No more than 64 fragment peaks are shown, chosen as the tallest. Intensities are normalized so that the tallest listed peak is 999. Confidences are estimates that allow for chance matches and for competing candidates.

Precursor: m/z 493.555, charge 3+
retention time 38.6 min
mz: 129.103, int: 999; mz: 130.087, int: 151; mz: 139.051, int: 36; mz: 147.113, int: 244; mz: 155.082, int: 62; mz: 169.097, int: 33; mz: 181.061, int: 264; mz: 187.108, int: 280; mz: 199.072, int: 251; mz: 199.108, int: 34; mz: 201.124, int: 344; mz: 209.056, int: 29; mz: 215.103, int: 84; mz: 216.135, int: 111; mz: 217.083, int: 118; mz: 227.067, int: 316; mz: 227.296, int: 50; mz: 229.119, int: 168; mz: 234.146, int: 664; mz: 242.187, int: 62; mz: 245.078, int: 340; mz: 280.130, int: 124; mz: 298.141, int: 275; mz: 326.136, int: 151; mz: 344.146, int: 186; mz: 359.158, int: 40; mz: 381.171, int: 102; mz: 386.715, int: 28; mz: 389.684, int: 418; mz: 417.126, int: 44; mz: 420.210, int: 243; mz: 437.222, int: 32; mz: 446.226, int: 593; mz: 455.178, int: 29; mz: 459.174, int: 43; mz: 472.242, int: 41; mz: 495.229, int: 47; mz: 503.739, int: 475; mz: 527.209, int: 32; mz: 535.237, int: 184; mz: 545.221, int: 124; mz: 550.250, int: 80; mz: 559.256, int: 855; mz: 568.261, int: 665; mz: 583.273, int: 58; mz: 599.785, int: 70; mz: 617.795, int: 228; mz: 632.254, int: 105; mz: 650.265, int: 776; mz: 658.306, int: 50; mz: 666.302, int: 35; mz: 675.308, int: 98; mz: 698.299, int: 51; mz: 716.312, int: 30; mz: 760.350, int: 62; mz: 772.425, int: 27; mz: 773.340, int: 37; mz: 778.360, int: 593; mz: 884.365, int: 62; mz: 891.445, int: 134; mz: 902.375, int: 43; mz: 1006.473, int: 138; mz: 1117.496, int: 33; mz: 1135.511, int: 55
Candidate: EDVEDIKDDGESK
Estimated probability: 0.99
Modifications: none; Formula: C59H95N15O29; Bond coverage: 11 of 12; Order not shown by the fragments: G10-E11
Marked peaks: [(129.10, "y1-H2O+"), (130.09, "y1-NH3+"), (147.11, "y1+"), (187.11, "internal-DV-CO"), (201.12, "internal-VE-CO"), (215.10, "internal-DV"), (216.14, "y2-H2O+"), (217.08, "a2+"), (227.07, "b2-H2O+"), (229.12, "internal-VE"), (234.15, "y2+"), (242.19, "internal-IK"), (245.08, "b2+"), (326.14, "b3-H2O+"), (344.15, "b3+"), (359.16, "internal-KDD"), (381.17, "y7-NH3++"), (389.68, "y7++"), (417.13, "internal-DDGE"), (420.21, "y4+"), (437.22, "y8-H2O++"), (446.23, "y8++"), (455.18, "b4-H2O+"), (459.17, "internal-DVED"), (472.24, "internal-DIKD"), (495.23, "y9-NH3++"), (503.74, "y9++"), (535.24, "y5+"), (559.26, "y10-H2O++"), (568.26, "y10++"), (617.80, "y11++"), (632.25, "y6-H2O+"), (650.27, "y6+"), (666.30, "y12-H2O++"), (675.31, "y12++"), (760.35, "y7-H2O+"), (778.36, "y7+"), (891.45, "y8+"), (1006.47, "y9+"), (1117.50, "y10-H2O+"), (1135.51, "y10+")]

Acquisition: The sample is from Arabidopsis thaliana. Sample details: strain: Col-0; material: seedlings, 7-day-old; extract: streptavidin pull-down of biotinylated proteins, on-bead trypsin digest. The sample was digested using trypsin. Instrument and fragmentation method: Orbitrap Exploris 480, HCD.